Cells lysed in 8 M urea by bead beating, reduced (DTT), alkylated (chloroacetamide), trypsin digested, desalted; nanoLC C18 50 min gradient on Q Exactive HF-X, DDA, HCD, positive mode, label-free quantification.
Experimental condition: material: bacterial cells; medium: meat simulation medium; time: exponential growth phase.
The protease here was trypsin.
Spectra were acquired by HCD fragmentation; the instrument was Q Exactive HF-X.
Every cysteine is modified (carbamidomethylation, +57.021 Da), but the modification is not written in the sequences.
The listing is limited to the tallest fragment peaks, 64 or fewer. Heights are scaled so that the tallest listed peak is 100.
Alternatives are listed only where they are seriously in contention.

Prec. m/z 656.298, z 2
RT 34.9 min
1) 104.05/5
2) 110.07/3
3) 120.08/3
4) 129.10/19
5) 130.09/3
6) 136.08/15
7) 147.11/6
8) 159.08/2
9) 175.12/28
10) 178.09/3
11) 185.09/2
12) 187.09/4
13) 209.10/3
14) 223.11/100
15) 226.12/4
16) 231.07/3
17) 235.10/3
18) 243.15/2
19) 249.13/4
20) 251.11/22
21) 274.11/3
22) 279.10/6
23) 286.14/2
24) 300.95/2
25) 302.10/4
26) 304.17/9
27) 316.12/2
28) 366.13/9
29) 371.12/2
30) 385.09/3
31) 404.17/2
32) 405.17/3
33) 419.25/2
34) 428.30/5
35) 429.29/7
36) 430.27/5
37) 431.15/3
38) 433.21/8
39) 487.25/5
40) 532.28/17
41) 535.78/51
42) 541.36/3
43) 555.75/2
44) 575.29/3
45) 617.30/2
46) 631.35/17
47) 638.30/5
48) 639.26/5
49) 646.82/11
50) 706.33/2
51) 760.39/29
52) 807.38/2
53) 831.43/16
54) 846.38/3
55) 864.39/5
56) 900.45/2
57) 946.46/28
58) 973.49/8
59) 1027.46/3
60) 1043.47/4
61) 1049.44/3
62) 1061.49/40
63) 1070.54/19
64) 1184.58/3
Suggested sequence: SYDN[Deamidated]AEVVEER
Confidence in the match: 0.99
Could also be: nothing close
Theoretical neutral mass: 1310.5626 Da; Matched intensity: 60%; Cleavages seen: 9 of 10; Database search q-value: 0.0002; From protein: CTP synthase (pyrG, A0AAW8REQ4); Protein positions: 449-459; Taxon: Carnobacterium divergens; Observed mass: 1310.581 Da
Explained peaks:
1) 104.05/5 unknown
2) 110.07/3 unknown
3) 120.08/3 unknown
4) 129.10/19 unknown
5) 130.09/3 unknown
6) 136.08/15 imm(Y)
7) 147.11/6 unknown
8) 159.08/2 unknown
9) 175.12/28 y1
10) 178.09/3 unknown
11) 185.09/2 unknown
12) 187.09/4 unknown
13) 209.10/3 unknown
14) 223.11/100 a2
15) 226.12/4 unknown
16) 231.07/3 DN[Deamidated] internal
17) 235.10/3 unknown
18) 243.15/2 unknown
19) 249.13/4 unknown
20) 251.11/22 b2
21) 274.11/3 unknown
22) 279.10/6 YD internal
23) 286.14/2 unknown
24) 300.95/2 unknown
25) 302.10/4 DN[Deamidated]A internal
26) 304.17/9 y2
27) 316.12/2 N[Deamidated]AE internal
28) 366.13/9 b3
29) 371.12/2 unknown
30) 385.09/3 unknown
31) 404.17/2 unknown
32) 405.17/3 unknown
33) 419.25/2 unknown
34) 428.30/5 unknown
35) 429.29/7 unknown
36) 430.27/5 unknown
37) 431.15/3 DN[Deamidated]AE internal
38) 433.21/8 y3
39) 487.25/5 unknown
40) 532.28/17 y4
41) 535.78/51 unknown
42) 541.36/3 unknown
43) 555.75/2 unknown
44) 575.29/3 unknown
45) 617.30/2 unknown
46) 631.35/17 y5
47) 638.30/5 unknown
48) 639.26/5 unknown
49) 646.82/11 unknown
50) 706.33/2 unknown
51) 760.39/29 y6
52) 807.38/2 unknown
53) 831.43/16 y7
54) 846.38/3 unknown
55) 864.39/5 unknown
56) 900.45/2 unknown
57) 946.46/28 y8
58) 973.49/8 unknown
59) 1027.46/3 unknown
60) 1043.47/4 y9-H2O
61) 1049.44/3 unknown
62) 1061.49/40 y9
63) 1070.54/19 unknown
64) 1184.58/3 unknown